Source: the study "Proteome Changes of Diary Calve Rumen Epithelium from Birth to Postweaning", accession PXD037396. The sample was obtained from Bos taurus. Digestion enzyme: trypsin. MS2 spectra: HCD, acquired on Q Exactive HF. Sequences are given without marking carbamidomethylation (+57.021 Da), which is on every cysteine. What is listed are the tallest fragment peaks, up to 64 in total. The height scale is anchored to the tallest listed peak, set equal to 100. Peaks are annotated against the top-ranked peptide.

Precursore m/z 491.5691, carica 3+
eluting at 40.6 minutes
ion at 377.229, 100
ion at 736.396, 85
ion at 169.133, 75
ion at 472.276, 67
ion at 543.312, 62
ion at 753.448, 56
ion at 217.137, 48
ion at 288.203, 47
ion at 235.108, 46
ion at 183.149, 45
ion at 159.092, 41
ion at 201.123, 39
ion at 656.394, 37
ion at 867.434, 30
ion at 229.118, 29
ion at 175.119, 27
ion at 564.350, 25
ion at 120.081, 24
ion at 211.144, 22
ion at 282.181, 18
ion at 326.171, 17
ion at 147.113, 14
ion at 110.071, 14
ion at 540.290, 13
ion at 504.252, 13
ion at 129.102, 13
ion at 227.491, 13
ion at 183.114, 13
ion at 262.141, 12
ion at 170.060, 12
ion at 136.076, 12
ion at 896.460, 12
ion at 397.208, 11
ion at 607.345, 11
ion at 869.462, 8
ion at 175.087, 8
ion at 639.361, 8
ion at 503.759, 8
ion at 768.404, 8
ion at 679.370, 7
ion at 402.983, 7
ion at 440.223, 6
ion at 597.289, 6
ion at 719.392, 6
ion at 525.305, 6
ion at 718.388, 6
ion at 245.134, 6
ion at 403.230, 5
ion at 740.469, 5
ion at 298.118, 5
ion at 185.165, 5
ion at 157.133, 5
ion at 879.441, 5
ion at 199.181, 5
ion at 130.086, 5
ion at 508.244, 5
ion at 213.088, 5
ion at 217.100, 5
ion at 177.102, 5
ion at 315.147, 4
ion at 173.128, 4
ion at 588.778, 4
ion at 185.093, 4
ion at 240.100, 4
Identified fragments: 175.12 [y(1)]; 288.20 [y(2)]; 403.23 [y(3)]; 540.29 [y(4)]; 639.36 [y(5)]; 768.40 [y(6)]; 896.46 [y(7)]; 879.44 [y(7)-NH3]; 440.22 [y(7)-NH3++]; 503.76 [y(8)-H2O++]; 504.25 [y(8)-NH3++]; 597.29 [y(9)-NH3++]; 235.11 [a(2)]; 110.07 [H immonium]; 120.08 [F immonium]; 159.09 [W immonium]
Leading candidate: DFWQQEVHDIR, confident
Molecular formula: C66H93N19O20
Precursor error: +0.7 ppm
Share of listed intensity explained: 22%
Bond coverage: 7 of 10
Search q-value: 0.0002
Measured neutral mass: 1471.685 Da